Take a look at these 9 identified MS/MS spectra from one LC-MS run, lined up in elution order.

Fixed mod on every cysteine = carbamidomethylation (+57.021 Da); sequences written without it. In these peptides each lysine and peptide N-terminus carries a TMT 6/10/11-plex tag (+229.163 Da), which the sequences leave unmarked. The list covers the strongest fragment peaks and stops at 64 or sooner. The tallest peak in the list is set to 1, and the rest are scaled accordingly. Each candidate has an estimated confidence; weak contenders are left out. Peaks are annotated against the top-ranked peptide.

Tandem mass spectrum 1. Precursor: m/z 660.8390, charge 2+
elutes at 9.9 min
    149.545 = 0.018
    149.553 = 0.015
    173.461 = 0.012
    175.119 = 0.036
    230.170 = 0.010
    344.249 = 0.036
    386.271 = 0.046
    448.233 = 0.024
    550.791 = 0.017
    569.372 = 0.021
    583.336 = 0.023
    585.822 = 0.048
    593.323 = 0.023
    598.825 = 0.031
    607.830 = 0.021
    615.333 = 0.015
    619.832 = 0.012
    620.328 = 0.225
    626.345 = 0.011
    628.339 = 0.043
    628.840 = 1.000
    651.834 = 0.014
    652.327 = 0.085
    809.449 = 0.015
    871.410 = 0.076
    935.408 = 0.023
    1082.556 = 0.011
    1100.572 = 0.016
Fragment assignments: precursor-CH4SO++ at 628.84, precursor-NH3++ at 652.33, y7-CH4SO at 871.41, b1 at 386.27, y1 at 175.12, y3 at 448.23, y7 at 935.41, a3 at 569.37, b5-CH4SO at 809.45, precursor-H2O++ at 651.83, b7-CH4SO at 1082.56, tag ion at 230.17
Suggested sequence: RPNM(+15.99)ELCR
Confidence in the match: 90%
Other contenders: nothing close
Elemental formula: C50[13C]4H94N17[15N]O16S2 | Residues whose order the peaks leave open: P2-E5, L6-C7

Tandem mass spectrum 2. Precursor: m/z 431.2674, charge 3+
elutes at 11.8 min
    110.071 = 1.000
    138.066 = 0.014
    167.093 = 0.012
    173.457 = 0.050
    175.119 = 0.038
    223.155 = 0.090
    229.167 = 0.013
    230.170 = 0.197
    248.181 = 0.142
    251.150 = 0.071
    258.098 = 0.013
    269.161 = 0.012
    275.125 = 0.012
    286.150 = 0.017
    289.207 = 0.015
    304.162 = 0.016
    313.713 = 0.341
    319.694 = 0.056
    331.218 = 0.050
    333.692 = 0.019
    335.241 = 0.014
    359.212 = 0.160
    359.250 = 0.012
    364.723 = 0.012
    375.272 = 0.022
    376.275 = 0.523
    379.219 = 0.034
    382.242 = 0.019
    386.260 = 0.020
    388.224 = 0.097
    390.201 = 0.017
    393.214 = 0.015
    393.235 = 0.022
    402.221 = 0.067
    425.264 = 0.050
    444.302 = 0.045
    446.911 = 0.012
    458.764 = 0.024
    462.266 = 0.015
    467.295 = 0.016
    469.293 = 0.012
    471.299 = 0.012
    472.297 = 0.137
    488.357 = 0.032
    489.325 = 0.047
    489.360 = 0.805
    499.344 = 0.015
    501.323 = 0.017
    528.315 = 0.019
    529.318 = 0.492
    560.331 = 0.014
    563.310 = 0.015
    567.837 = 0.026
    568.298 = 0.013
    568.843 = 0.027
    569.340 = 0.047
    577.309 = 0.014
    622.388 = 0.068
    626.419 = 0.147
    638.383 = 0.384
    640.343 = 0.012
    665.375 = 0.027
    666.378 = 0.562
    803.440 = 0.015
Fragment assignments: immonium H at 110.07, y2 at 489.36, b4 at 666.38, y1 at 376.28, b3 at 529.32, a4 at 638.38, y3++ at 313.71, tag ion at 230.17, b1 at 359.21, y3 at 626.42, b2 at 472.30, internal HL-CO at 223.16, internal HL at 251.15, b5++ at 402.22, precursor-H2O+++ at 425.26, a1 at 331.22, a2 at 444.30, b6++ at 458.76, y4++ at 382.24, b4++ at 333.69, a3 at 501.32, y6++ at 467.30, b5 at 803.44, b5-H2O++ at 393.21, internal HH at 275.13, y1-NH3 at 359.25
Suggested sequence: EIGHHLK
Confidence in the match: 99%
Other contenders: nothing close
Elemental formula: C53[13C]8H100N14[15N]2O14 | Protein match: Endophilin-A3 (SH3GL3, Q99963) | Species: Homo sapiens | Residues whose order the peaks leave open: none

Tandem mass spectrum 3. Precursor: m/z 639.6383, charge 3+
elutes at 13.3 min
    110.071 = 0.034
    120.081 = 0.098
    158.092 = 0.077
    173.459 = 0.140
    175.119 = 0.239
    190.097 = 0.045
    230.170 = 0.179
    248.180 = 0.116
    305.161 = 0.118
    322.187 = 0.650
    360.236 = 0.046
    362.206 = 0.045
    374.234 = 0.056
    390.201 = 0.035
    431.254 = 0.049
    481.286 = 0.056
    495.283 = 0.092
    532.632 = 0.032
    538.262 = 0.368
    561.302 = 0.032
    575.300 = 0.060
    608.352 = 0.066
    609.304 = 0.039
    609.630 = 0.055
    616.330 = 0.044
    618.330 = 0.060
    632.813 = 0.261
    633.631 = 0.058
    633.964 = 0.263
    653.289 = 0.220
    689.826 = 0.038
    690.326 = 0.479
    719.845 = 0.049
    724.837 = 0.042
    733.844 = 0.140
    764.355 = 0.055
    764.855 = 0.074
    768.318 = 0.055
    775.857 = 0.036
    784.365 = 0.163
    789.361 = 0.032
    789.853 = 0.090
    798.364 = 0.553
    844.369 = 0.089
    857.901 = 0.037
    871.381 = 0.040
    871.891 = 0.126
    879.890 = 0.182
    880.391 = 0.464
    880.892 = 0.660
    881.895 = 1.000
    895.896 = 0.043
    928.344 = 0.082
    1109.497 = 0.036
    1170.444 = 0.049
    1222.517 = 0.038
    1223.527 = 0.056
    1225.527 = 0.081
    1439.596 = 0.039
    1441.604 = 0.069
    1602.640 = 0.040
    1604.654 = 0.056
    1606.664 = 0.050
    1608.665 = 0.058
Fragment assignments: y2 at 322.19, b9++ at 798.36, b7++ at 690.33, y4 at 538.26, precursor-NH3+++ at 633.96, b6++ at 632.81, y1 at 175.12, y5 at 653.29, tag ion at 230.17, b8++ at 733.84, b10++ at 871.89, y2-NH3 at 305.16, immonium F at 120.08, b4++ at 495.28, b9-NH3++ at 789.85, y7 at 928.34, y1-NH3 at 158.09, y10++ isotope at 764.86, b5++ at 575.30, precursor-H2O+++ at 633.63, b2++ at 374.23, y6 at 768.32, y10++ at 764.36, y9 at 1170.44, b3++ at 431.25, a1 at 362.21, b8-H2O++ at 724.84, b1 at 390.20, b9-H2O++ at 789.36
Suggested sequence: CKNQCDDSEFR
Confidence in the match: 99%
Other contenders: nothing close
Elemental formula: C72[13C]8H127N21[15N]2O27S2 | Protein match: Beta-defensin 112 (DEFB112, Q30KQ8) | Species: Homo sapiens | Residues whose order the peaks leave open: none

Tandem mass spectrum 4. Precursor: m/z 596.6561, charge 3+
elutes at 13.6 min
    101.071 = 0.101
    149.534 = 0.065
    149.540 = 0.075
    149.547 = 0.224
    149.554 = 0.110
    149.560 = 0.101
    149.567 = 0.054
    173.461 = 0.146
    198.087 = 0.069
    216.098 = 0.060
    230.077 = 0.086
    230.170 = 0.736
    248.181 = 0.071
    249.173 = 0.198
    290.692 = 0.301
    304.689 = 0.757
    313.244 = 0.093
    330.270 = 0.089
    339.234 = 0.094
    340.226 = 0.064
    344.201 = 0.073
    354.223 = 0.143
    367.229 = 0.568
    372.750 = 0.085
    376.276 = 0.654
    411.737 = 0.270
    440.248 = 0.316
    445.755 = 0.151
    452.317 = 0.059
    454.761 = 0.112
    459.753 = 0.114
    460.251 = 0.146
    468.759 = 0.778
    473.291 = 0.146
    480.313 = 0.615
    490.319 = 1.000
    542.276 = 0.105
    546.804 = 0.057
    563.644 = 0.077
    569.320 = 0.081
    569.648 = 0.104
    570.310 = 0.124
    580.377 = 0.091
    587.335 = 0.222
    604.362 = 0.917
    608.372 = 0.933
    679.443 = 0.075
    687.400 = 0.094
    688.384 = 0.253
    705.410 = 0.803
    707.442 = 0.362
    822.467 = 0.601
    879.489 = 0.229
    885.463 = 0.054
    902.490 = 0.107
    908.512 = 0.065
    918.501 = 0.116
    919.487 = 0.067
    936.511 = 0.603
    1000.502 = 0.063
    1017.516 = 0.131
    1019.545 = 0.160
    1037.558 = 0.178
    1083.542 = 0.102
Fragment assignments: y2 at 490.32, b3 at 608.37, y3 at 604.36, y4 at 705.41, b7++ at 468.76, b3++ at 304.69, tag ion at 230.17, y1 at 376.28, b2 at 480.31, b7 at 936.51, b5 at 822.47, b1 at 367.23, b4 at 707.44, b6++ at 440.25, b5++ at 411.74, y4-NH3 at 688.38, b6 at 879.49, y3-NH3 at 587.34, b8-CH4SO at 1019.55, y2-NH3 at 473.29, b4++ at 354.22, y8-CH4SO at 1017.52, b7-H2O at 918.50, b7-H2O++ at 459.75, y7-CH4SO at 902.49, b8++ at 542.28, b8 at 1083.54, immonium Q at 101.07, y4-H2O at 687.40, a1 at 339.23, a3 at 580.38, internal DGG at 230.08, a4 at 679.44, y4-H2O++ at 344.20, internal TN-H2O at 198.09, b7-NH3 at 919.49, a7 at 908.51, internal TN at 216.10, a2 at 452.32
Suggested sequence: HLQVDGGM(+15.99)TNNK
Confidence in the match: 99%
Other contenders: nothing close
Elemental formula: C69[13C]8H128N20[15N]2O24S | Protein match: Glycerol kinase 2 (GK2, Q14410) | Species: Homo sapiens | Residues whose order the peaks leave open: none

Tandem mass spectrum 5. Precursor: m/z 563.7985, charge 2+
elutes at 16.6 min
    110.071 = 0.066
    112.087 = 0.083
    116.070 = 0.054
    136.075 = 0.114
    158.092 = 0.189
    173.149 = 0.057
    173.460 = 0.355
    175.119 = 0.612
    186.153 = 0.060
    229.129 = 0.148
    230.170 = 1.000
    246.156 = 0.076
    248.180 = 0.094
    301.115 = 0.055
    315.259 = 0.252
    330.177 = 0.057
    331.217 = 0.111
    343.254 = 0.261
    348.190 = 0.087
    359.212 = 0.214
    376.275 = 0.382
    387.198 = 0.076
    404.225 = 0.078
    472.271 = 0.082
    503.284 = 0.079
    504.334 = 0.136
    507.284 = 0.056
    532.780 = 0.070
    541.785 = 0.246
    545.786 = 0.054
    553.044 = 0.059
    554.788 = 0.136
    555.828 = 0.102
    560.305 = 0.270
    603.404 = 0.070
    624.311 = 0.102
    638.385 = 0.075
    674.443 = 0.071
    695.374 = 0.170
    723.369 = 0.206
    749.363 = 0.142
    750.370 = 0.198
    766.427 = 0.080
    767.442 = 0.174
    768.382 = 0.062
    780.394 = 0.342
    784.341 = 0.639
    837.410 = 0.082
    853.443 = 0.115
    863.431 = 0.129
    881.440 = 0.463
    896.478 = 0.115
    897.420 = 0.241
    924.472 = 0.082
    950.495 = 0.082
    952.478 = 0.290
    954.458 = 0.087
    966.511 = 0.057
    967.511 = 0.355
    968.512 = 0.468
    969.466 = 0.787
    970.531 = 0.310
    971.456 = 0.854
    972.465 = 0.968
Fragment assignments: tag ion at 230.17, y7 at 784.34, y1 at 175.12, b6 at 881.44, b5 at 780.39, b7 at 952.48, b3 at 560.31, b1 at 343.25, a1 at 315.26, b4 at 723.37, y1-NH3 at 158.09, a4 at 695.37, y2-NH3 at 229.13, precursor-H2O++ at 554.79, b6-H2O at 863.43, a6 at 853.44, immonium Y at 136.08, y6 at 624.31, immonium R-NH3 at 112.09, b2 at 503.28, y4 at 404.23, y2 at 246.16, y4-NH3 at 387.20, y3-NH3 at 330.18
Suggested sequence: ICGYGTAR
Confidence in the match: 99%
Other contenders: nothing close
Elemental formula: C45[13C]4H80N13[15N]O14S | Protein match: Beta-defensin 104 (DEFB104A, Q8WTQ1) | Species: Homo sapiens | Residues whose order the peaks leave open: none

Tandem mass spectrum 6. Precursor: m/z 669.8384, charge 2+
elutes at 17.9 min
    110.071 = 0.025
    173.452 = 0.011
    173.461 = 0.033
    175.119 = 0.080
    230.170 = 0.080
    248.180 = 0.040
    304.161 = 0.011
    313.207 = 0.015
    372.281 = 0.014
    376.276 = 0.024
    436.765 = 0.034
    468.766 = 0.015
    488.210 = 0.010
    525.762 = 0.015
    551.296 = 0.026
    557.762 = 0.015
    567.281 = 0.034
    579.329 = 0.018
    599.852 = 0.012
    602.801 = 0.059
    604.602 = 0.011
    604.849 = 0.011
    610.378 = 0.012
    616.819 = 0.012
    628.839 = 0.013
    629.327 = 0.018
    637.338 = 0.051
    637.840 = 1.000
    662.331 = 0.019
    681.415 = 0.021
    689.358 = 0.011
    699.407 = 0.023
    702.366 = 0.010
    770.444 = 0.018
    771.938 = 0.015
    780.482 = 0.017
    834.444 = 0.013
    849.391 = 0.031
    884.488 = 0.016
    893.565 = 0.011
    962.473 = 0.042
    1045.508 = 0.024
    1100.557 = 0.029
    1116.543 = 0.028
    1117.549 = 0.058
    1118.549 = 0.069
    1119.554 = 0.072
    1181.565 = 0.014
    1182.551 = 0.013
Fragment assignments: precursor-CH4SO++ at 637.84, y1 at 175.12, tag ion at 230.17, y8 at 962.47, y7 at 849.39, b8-CH4SO at 1100.56, b4-CH4SO at 699.41, b5-CH4SO at 770.44, b6-CH4SO at 884.49, b5 at 834.44, y2 at 304.16, y6 at 689.36, y4-NH3 at 488.21
Suggested sequence: M(+15.99)LCLANSER
Confidence in the match: 90%
Other contenders: nothing close
Elemental formula: C51[13C]4H96N15[15N]O18S2 | Protein match: Dynein axonemal heavy chain 6 (DNAH6, Q9C0G6) | Species: Homo sapiens | Residues whose order the peaks leave open: L4-A5, N6-S7
Likely also present: TNEQM(+15.99)HQLVAAYK, 3+, precursor 669.70. Ions: y1 at 376.28, y3 at 610.38, y4 at 681.42, b4 at 702.37, y5 at 780.48, y6 at 893.57

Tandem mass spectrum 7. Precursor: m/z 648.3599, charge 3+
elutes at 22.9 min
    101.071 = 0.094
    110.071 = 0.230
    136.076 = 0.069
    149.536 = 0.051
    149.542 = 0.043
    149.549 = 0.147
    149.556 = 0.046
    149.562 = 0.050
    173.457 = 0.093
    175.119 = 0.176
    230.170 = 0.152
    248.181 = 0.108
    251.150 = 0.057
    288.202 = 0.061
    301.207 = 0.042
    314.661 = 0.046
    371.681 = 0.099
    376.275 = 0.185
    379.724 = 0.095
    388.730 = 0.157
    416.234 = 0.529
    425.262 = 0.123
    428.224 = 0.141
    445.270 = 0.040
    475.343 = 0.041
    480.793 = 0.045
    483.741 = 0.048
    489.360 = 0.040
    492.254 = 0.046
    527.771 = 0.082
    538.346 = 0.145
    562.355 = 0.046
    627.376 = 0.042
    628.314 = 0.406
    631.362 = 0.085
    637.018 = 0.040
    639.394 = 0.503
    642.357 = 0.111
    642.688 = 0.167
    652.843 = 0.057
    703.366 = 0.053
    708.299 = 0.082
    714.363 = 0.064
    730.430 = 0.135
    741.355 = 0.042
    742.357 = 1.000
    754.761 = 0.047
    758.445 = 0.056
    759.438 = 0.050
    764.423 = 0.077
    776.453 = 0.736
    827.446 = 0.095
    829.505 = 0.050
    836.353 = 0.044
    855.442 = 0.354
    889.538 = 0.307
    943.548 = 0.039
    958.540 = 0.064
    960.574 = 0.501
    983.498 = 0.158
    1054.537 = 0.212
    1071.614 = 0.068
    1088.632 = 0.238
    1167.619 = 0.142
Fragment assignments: b5 at 742.36, y6 at 776.45, b2 at 416.23, y5 at 639.39, y8 at 960.57, b4 at 628.31, b6 at 855.44, y7 at 889.54, y9 at 1088.63, immonium H at 110.07, b8 at 1054.54, y1 at 175.12, precursor-NH3+++ at 642.69, b7 at 983.50, y6++ at 388.73, tag ion at 230.17, y4 at 538.35, b9 at 1167.62, y3 at 425.26, precursor-H2O+++ at 642.36, y6-H2O++ at 379.72, a6 at 827.45, immonium Q at 101.07, y13++ at 764.42, y9-NH3 at 1071.61, a5 at 714.36, y2 at 288.20, b10++ at 652.84, internal LH at 251.15, y6-H2O at 758.45, b11++ at 703.37, y8++ at 480.79, b1 at 301.21, y7++ at 445.27, y8-NH3 at 943.55
Suggested sequence: ADPDNLQALHTLHLR
Confidence in the match: 99%
Other contenders: nothing close
Elemental formula: C82[13C]4H140N25[15N]O25 | Protein match: Calpain-5 (CAPN5, O15484) | Species: Homo sapiens | Residues whose order the peaks leave open: P3-D4

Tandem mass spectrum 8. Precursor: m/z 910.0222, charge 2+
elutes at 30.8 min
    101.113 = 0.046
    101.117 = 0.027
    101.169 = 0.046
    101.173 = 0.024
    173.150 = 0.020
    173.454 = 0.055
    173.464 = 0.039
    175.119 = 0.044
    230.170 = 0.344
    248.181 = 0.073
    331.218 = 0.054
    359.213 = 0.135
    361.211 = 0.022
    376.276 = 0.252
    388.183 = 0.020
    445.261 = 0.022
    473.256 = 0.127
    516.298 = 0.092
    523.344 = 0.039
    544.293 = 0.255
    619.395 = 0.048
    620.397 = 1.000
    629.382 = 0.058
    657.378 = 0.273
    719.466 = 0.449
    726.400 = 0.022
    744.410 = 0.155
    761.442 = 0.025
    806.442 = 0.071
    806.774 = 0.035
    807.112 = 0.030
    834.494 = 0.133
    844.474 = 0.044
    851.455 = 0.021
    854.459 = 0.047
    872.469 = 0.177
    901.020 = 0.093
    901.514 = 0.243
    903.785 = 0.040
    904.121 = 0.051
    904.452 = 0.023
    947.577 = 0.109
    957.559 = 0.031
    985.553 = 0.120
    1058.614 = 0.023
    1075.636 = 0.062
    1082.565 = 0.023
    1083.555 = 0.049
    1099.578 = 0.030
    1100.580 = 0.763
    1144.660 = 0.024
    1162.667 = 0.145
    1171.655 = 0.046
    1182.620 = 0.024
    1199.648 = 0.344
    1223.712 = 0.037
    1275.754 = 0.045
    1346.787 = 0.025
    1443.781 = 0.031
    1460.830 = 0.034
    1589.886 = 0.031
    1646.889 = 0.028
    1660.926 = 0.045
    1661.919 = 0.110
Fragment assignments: y3 at 620.40, b8 at 1100.58, y4 at 719.47, tag ion at 230.17, b9 at 1199.65, b4 at 657.38, b3 at 544.29, y1 at 376.28, precursor-NH3++ at 901.51, b6 at 872.47, b5 at 744.41, y8 at 1162.67, b1 at 359.21, y5 at 834.49, b2 at 473.26, b7 at 985.55, y6 at 947.58, precursor-H2O++ at 901.02, a3 at 516.30, y7 at 1075.64, a4 at 629.38, a1 at 331.22, b8-NH3 at 1083.56, b6-H2O at 854.46, a9 at 1171.66, y9 at 1275.75, a6 at 844.47, y2 at 523.34, y11 at 1460.83, b11 at 1443.78, a7 at 957.56, y10 at 1346.79, b9-NH3 at 1182.62, y8-H2O at 1144.66, y7-NH3 at 1058.61, b8-H2O at 1082.57, a2 at 445.26, b5-H2O at 726.40
Suggested sequence: ENALSQLDVPFK
Confidence in the match: 99%
Other contenders: nothing close
Elemental formula: C77[13C]8H137N17[15N]2O24 | Protein match: Intermembrane lipid transfer protein VPS13A (VPS13A, Q96RL7) | Species: Homo sapiens | Residues whose order the peaks leave open: none

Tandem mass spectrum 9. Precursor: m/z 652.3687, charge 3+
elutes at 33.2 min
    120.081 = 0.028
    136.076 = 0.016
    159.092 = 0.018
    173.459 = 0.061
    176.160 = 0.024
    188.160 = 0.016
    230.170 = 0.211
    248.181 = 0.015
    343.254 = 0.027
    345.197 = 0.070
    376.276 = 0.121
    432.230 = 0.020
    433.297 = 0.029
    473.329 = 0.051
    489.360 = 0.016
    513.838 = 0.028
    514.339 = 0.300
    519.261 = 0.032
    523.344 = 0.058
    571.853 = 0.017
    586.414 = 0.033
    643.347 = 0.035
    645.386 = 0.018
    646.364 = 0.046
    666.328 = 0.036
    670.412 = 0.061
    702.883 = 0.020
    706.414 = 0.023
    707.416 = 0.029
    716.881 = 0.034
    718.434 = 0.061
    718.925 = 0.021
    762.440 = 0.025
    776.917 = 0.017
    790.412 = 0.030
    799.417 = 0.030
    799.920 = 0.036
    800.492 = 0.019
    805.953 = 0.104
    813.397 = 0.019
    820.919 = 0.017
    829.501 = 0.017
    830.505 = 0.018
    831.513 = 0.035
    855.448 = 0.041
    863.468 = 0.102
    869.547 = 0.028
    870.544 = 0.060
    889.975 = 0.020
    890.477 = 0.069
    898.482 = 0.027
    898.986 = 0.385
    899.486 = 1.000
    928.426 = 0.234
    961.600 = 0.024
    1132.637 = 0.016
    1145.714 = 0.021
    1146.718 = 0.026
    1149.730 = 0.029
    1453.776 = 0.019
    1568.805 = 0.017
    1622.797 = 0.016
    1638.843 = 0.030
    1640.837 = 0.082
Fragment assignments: y4++ at 514.34, b6 at 928.43, tag ion at 230.17, y1 at 376.28, y9++ at 805.95, b1 at 345.20, y3 at 670.41, y2 at 523.34, precursor-H2O+++ at 646.36, b4 at 666.33, b7++ at 643.35, b8++ at 716.88, b3 at 519.26, b9++ at 790.41, immonium F at 120.08, y8++ at 762.44, y7++ at 718.93, b2 at 432.23, b5 at 813.40, y6++ at 645.39, y5++ at 571.85
Suggested sequence: DSSFFDKFFK
Confidence in the match: 99%
Other contenders: nothing close
Elemental formula: C86[13C]12H142N15[15N]3O23 | Protein match: Breast carcinoma-amplified sequence 1 (BCAS1, O75363) | Species: Homo sapiens | Residues whose order the peaks leave open: none

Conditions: Organism of origin: Homo sapiens. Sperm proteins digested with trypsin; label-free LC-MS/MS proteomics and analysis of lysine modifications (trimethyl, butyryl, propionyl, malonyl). Sample conditions: material: sperm from semen; clinical group: normal. Peptides were produced with trypsin as the protease. The peptide ions were fragmented by HCD; the mass spectrometer was Orbitrap Fusion.